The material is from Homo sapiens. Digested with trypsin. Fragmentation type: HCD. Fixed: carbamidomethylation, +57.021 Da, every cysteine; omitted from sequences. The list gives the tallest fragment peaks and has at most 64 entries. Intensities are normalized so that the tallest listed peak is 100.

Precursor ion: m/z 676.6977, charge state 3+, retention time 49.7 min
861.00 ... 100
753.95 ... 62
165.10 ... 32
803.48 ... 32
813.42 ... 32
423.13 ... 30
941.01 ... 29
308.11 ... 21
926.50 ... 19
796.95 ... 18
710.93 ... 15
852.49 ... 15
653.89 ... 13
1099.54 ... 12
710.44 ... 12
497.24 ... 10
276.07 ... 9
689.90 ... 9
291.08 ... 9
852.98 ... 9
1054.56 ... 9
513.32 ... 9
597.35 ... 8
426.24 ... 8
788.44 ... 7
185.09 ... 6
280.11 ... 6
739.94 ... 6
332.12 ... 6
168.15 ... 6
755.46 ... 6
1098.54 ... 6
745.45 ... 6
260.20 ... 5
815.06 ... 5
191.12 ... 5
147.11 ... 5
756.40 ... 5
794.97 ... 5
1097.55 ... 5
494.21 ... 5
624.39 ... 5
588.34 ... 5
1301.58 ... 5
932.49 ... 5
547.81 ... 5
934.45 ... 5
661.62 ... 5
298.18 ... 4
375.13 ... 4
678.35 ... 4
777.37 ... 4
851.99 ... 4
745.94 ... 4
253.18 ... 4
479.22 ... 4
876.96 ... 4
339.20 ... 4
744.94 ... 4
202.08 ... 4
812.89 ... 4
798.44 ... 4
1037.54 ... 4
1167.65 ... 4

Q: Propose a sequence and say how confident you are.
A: FCDVSLLVQGRELRAHK, 0.99

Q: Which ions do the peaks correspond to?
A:
y15^2: 861.00
y13^2: 753.95
y14^2: 803.48
b3: 423.13
y16^2: 941.01
b2: 308.11
y12^2 13C: 710.93
y11^2: 653.89
y12^2: 710.44
internal CD: 276.07
y10^2: 597.35
a2: 280.11
y13-18^2 13C: 745.45
y1: 147.11
y14-17^2: 794.97
y5: 624.39
y10-18^2: 588.34
b16-18^2: 932.49
y9^2: 547.81
internal CDV: 375.13
y15-18^2: 851.99
y13-18^2: 744.94

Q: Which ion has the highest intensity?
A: At m/z 861.00: y15^2, corresponding to the last 15 residues (DVSLLVQGRELRAHK), charge 2+.

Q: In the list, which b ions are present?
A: b2 and b3.

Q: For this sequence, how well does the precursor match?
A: The mass error is -1.1 ppm, as the calculated m/z is 676.6984.

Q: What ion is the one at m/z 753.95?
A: The ion observed at m/z 753.95 is y13^2. It represents the last 13 residues (SLLVQGRELRAHK), charge 2+.